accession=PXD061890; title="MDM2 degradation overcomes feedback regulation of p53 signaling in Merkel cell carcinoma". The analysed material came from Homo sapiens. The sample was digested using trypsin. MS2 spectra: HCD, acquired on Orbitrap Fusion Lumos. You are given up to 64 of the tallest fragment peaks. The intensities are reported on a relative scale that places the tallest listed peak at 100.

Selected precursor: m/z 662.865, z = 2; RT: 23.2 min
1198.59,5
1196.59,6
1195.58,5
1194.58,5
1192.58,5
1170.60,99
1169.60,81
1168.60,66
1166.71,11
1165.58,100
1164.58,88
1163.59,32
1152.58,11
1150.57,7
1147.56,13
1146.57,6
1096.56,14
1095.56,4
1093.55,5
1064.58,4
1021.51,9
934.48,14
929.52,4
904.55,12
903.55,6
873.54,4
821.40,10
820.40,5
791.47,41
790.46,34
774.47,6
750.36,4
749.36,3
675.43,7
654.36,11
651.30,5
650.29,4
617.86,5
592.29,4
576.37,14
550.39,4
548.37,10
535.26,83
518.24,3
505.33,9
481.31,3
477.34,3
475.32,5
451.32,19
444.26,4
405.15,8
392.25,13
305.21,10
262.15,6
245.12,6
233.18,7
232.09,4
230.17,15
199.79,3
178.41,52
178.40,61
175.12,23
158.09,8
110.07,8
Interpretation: (tmtpro)-SIAVDLC(cam)SR
Match confidence: 99%
Modified residues: a TMTpro tag on the N-terminus and carbamidomethylation on C7; Backbone bonds with an ion: 8 of 8; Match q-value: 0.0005; Precursor neutral mass: 1323.715 Da; Specificity: one end was not made by the enzyme
Peak identities:
mz,ion
175.12,y1
262.15,y2
535.26,y4
650.29,y5
749.36,y6
820.40,y7
392.25,b1
505.33,b2
576.37,b3
675.43,b4
790.46,b5
903.55,b6
158.09,y1-NH3
245.12,y2-NH3
405.15,y3-NH3
518.24,y4-NH3
477.34,a2
548.37,a3
305.21,cleaved tag